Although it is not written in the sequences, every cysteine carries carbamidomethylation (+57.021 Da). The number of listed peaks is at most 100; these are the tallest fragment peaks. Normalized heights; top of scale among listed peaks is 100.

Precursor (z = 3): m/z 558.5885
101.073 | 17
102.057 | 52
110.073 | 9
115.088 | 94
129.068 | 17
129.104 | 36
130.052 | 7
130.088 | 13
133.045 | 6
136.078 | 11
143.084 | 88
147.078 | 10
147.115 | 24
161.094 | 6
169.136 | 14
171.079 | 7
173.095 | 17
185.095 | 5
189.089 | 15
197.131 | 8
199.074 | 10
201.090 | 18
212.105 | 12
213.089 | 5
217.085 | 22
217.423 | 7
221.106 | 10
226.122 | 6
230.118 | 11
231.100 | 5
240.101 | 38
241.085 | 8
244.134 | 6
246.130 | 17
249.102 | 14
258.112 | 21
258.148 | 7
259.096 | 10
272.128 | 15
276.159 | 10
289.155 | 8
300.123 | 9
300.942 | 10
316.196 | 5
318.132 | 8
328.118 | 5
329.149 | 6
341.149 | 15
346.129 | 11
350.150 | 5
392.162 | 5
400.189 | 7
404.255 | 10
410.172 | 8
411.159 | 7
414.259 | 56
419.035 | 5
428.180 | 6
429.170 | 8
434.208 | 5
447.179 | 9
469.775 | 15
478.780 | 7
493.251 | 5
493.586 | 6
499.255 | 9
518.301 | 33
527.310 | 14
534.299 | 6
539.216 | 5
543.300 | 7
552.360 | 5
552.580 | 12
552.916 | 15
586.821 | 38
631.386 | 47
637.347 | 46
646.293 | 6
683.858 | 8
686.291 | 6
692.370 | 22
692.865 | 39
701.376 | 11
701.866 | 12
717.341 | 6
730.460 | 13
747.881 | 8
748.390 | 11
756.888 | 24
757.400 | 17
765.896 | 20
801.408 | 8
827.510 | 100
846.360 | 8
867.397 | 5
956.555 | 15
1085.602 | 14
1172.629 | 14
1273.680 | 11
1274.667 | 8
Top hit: (pyro)-QHTEQAEYHQYEK
Reliability: very likely
Modified residues: cyclisation to pyroglutamate on the N-terminus
Precursor error: +19.0 ppm
Explained intensity: 18%
Cleavages seen: 6 of 12
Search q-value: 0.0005
Peaks accounted for: 101.073 (imm. Q) | 102.057 (imm. E) | 110.073 (imm. H) | 129.104 (y1-18) | 130.088 (y1-17) | 136.078 (imm. Y) | 147.115 (y1) | 221.106 (a2) | 240.101 (b4^2+) | 249.102 (b2) | 258.148 (y2-18) | 276.159 (y2) | 350.150 (b3) | 434.208 (y6^2+) | 552.580 (p-18^3+) | 552.916 (p-18^3+ isotope)

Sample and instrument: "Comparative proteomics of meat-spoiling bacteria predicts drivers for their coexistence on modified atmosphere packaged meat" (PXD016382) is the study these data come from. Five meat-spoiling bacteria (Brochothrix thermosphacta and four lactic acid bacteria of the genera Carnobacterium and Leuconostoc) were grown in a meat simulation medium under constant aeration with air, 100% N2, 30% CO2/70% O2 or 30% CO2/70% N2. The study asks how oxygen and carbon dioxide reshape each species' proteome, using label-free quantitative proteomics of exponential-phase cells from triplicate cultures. The sample: material: bacterial cells; medium: meat simulation medium; time: exponential growth phase. The peptides come from proteins digested with trypsin. Mass spectrometer: Q Exactive HF-X. Fragmentation method: HCD.